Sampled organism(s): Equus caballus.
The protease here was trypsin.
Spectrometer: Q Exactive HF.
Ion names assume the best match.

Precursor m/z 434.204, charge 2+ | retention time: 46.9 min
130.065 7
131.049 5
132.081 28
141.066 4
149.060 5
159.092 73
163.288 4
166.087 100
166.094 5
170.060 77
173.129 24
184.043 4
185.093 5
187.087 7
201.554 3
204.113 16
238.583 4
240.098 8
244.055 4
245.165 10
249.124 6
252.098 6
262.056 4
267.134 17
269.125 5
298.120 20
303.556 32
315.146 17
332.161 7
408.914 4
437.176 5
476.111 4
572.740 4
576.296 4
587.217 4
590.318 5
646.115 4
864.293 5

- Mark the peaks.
  - 166.087: y(1) +F
- 267.134: y(2) +T
- 315.146: b(2) +WQ
- 249.124: y(2)-H2O
- 298.120: b(2)-NH3
- 159.092: Imm-W

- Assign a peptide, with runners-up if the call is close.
  WQQGTTF
Chance of being right: 0.85

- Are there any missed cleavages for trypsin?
  There are none.

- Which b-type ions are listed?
  b2.

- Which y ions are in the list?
  y1 and y2.

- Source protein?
  Ig-like domain-containing protein (H9GZT5), residues 394 to 400 (not unique: other genes encoding it, 3).